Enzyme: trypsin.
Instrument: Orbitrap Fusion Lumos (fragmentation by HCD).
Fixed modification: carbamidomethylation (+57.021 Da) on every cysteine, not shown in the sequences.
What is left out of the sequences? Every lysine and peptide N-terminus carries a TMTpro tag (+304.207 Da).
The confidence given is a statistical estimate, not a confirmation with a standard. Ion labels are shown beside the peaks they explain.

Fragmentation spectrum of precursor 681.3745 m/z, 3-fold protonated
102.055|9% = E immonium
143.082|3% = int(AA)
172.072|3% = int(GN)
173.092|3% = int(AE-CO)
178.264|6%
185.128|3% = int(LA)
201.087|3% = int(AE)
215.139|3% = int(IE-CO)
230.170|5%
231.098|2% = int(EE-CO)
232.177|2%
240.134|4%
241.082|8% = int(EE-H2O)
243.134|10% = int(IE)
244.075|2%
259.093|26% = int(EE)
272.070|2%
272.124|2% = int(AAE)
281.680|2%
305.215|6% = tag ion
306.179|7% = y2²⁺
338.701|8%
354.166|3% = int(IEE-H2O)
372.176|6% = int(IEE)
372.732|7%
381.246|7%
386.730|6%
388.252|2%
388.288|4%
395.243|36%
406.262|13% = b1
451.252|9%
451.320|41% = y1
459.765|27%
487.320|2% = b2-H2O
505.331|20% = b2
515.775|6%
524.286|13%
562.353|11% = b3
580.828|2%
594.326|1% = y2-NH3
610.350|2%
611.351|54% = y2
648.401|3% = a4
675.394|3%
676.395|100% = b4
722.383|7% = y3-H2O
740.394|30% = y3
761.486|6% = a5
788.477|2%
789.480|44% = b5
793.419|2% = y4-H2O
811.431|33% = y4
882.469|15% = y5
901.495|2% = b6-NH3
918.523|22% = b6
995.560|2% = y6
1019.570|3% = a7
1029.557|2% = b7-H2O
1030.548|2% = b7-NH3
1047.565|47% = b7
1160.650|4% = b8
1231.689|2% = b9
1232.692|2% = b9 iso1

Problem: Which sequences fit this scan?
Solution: TVGNIEELAAECK - 99%

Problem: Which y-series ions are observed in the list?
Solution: y1, y2, y3, y4, y5 and y6.

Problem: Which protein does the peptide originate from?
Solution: Dehydrogenase/reductase SDR family member 11 (Dhrs11, Q3U0B3), residues 44 to 56.

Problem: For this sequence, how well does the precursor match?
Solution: From the calculated m/z, 681.3743, an error of +0.3 ppm follows.

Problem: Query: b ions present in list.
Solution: b1, b2, b3, b4, b5, b6, b7, b8 and b9.